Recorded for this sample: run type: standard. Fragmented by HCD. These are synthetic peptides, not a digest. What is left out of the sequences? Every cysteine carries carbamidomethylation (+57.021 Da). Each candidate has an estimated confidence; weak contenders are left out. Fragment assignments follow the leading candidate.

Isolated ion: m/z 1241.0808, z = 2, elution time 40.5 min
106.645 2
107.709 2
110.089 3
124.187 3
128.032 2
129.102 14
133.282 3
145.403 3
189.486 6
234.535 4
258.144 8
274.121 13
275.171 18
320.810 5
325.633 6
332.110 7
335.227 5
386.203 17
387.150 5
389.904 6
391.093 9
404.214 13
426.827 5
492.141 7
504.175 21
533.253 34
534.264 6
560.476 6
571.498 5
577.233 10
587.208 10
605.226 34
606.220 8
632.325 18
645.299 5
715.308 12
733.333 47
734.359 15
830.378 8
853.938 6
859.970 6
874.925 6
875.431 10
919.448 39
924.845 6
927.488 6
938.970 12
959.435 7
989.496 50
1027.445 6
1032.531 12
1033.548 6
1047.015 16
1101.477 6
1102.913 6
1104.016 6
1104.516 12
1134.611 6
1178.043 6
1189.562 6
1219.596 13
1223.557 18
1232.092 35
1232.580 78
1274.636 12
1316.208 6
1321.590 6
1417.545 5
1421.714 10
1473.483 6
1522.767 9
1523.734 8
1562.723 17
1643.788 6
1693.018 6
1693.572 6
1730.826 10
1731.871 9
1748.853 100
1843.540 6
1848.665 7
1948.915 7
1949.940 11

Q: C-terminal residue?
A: Lysine, written K.

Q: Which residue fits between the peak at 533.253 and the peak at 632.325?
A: Difference 99.072, in line with valine (V) (residue mass 99.068).

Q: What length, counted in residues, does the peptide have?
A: 20 residues long.

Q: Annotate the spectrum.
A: y2 at 275.171, y3 at 404.214, y4 at 533.253, y5 at 632.325, y7 at 919.448, y8 at 1032.531, y10 at 1274.636, y11 at 1421.714, y12 at 1522.767, y14 at 1748.853, y14^2 at 874.925, y15^2 at 938.970, y16^2 at 989.496, y17^2 at 1047.015, y18^2 at 1104.516, b2 at 274.121, b4 at 504.175, b5 at 605.226, b6 at 733.333, b7 at 830.378, b11 at 1321.590, b13 at 1562.723, b16 at 1948.915, b18^2 at 1104.016, y1-18 at 129.102, y2-17 at 258.144, y3-18 at 386.203, y14-18 at 1730.826, b5-18 at 587.208, b6-18 at 715.308, a5 at 577.233, p-18^2 at 1232.092, p-17^2 at 1232.580, DDT internal at 332.110, EEQ internal at 387.150, CDD internal at 391.093, CDDT internal at 492.141, y14^2+i at 875.431

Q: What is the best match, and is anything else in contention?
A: LCDDTKPETFNQLWTVEEQK, 99%

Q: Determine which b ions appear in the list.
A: b2, b4, b5, b6, b7, b11, b13, b16 and b18.

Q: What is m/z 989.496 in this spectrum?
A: Ion y16^2 is the peak at m/z 989.496: the last 16 residues (TKPETFNQLWTVEEQK), charge 2+.

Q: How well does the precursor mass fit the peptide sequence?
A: Compared with the calculated m/z (1241.0838), the error amounts to -2.4 ppm.